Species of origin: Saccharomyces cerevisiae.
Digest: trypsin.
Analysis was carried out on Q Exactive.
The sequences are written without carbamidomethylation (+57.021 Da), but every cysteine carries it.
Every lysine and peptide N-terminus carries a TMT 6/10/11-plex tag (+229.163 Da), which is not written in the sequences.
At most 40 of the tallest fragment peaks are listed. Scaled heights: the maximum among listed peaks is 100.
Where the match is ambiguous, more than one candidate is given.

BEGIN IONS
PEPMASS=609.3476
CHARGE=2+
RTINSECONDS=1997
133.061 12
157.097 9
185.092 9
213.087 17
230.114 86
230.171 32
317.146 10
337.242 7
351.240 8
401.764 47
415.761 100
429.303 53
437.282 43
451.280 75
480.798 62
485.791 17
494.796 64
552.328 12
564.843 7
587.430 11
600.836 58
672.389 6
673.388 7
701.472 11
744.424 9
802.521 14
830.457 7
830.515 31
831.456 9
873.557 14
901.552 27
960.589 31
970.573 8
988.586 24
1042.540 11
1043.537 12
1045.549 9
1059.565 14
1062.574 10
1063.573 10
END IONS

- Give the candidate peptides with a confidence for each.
  1. KNEASPN (99%)

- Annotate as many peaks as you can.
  {"y1": 133.061, "y2": 230.114, "y3": 317.146, "b1": 587.430, "b2": 701.472, "b3": 830.515, "b4": 901.552, "b4++": 451.280, "b5": 988.586, "b5++": 494.796, "y2-NH3": 213.087, "b5-H2O": 970.573, "b5-H2O++": 485.791, "a3": 802.521, "a4": 873.557, "a5": 960.589, "p-NH3++": 600.836, "internal-SP-CO": 157.097, "internal-SP": 185.092, "intact tag": 230.171}

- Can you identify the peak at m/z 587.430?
  The annotation at m/z 587.430 is b1, which stands for the first residue (K), charge 1+.

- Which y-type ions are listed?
  y1, y2 and y3.

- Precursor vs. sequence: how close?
  The error is -0.9 ppm, given a calculated m/z of 609.3481.